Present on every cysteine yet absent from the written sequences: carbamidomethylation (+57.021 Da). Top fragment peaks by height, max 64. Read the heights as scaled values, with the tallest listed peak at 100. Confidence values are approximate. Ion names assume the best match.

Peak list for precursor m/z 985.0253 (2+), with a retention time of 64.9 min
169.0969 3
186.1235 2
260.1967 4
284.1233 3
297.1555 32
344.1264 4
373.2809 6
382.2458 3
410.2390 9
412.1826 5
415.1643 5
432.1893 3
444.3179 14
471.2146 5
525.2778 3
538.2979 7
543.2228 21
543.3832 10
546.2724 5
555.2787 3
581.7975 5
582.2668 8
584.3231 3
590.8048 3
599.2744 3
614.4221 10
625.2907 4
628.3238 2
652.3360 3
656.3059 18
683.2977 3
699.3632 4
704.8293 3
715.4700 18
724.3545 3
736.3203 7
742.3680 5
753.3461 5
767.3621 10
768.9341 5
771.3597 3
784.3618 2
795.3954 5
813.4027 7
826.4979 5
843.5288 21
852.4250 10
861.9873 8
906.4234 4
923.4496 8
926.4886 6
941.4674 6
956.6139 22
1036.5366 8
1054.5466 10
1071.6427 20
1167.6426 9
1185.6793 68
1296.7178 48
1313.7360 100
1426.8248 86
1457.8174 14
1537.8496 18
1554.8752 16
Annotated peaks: [(260.1967, "y2"), (373.2809, "y3"), (444.3179, "y4"), (543.3832, "y5"), (614.4221, "y6"), (715.4700, "y7"), (843.5288, "y8"), (956.6139, "y9"), (1071.6427, "y10"), (1185.6793, "y11"), (1313.7360, "y12"), (1426.8248, "y13"), (1554.8752, "y14"), (861.9873, "y16^2"), (344.1264, "b3"), (415.1643, "b4"), (543.2228, "b5"), (656.3059, "b6"), (784.3618, "b7"), (826.4979, "y8-17"), (1296.7178, "y12-17"), (1537.8496, "y14-17"), (768.9341, "y14-18^2"), (169.0969, "internal PA"), (284.1233, "internal DPA"), (297.1555, "internal PAQ"), (410.2390, "internal PAQI"), (412.1826, "internal DPAQ"), (538.2979, "internal PAQIQ"), (652.3360, "internal PAQIQN")]
Rank 1: MDPAQIQNDIQTAVALLK - very high, 99%
Modified residues: none; Calculated monoisotopic mass: 1968.0350 Da; Precursor error: +0.5 ppm; Share of listed intensity explained: 76%; Source protein: Dienelactone hydrolase domain-containing protein (PPAR00522_LOCUS7713, A0A7S0UT84); Protein positions: 105-122; Observed mass: 1968.036 Da; Residues the ladder does not order: M1-D2, L17-K18

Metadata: Organism(s): Polytomella sp. SAG 198.80. Sample conditions: strain: SAG 198.80; material: cells; medium: HAP medium with acetate (1 gC/L); time: exponential growth phase. Proteins were cut into peptides with trypsin. Instrument of acquisition: Q Exactive HF.